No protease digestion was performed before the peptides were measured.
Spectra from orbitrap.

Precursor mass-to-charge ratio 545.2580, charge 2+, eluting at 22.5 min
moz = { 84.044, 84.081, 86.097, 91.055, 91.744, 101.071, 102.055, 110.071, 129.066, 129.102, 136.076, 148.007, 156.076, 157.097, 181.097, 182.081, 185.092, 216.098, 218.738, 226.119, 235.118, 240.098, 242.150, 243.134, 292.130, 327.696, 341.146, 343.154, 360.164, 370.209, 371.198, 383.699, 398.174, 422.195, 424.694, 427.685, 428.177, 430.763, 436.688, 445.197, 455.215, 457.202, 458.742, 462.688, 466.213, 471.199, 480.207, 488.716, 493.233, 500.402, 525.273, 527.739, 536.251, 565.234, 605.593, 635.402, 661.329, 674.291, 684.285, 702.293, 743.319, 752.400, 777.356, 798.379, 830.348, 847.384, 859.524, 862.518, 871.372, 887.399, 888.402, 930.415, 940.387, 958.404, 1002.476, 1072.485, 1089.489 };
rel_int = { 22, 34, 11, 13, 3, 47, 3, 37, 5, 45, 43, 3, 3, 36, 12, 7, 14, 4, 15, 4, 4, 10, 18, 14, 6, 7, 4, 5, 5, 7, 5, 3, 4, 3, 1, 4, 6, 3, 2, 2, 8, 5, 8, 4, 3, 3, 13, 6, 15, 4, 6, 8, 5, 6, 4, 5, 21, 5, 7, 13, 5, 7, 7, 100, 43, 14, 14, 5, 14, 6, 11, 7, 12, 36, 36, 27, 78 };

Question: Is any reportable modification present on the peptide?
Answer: No, nothing to report.

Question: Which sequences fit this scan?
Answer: SPQDHHQQL - 99%

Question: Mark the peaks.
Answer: 84.044 imm(Q-17), 86.097 imm(L/I), 101.071 imm(Q), 110.071 imm(H), 157.097 a2, 185.092 b2, 242.150 y2-18, 243.134 y2-17, 341.146 int(PQD), 370.209 y3-18, 371.198 y3-17, 428.177 b4, 471.199 b8-17^2, 493.233 y8-17^2, 525.273 y4, 536.251 precursor-18^2, 565.234 b5, 684.285 b6-18, 702.293 b6, 743.319 int(PQDHHQ), 777.356 y6, 830.348 b7, 887.399 y7-18, 888.402 y7-17, 930.415 a8, 940.387 b8-18, 958.404 b8, 1002.476 y8

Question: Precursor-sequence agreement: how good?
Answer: Computed m/z 545.2572, giving +1.4 ppm error.